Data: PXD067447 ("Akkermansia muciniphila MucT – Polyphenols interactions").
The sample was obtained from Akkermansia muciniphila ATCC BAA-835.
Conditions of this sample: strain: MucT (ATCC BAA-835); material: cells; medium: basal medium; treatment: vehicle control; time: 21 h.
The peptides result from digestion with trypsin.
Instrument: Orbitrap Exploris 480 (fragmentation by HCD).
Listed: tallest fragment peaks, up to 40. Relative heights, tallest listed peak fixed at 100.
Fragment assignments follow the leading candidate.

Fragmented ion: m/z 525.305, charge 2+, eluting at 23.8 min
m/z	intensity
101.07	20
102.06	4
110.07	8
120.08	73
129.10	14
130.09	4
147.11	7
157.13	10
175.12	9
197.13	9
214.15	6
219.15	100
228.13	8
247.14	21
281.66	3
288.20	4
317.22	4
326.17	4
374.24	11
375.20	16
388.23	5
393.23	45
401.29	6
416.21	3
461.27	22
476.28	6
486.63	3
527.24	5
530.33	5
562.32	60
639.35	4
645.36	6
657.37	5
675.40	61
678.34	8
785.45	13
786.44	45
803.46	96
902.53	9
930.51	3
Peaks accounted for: y1 +K = 147.11; y3 +GL = 317.22; y4 +G = 374.24; y5 +S = 461.27; y6 +T = 562.32; y6^2 = 281.66; y7 +I = 675.40; y8 +Q = 803.46; y9 +V = 902.53; b2 +FV = 247.14; b3 +Q = 375.20; y1-H2O = 129.10; y1-NH3 = 130.09; y8-H2O = 785.45; y8-NH3 = 786.44; y8-H2O^2 = 393.23; a2 = 219.15; int VQ = 228.13; Imm-Q = 101.07; Imm-F = 120.08
Shortlist:
- FVQITSGGLK, probability 99%
PTMs: none
Monoisotopic mass: 1048.5917 Da
Share of listed intensity explained: 85%
Protein match: Inosine-5'-monophosphate dehydrogenase (guaB, B2UQ38)
Residues: 456-465
Protein's organism: Akkermansia muciniphila
Residues whose order the peaks leave open: G8-L9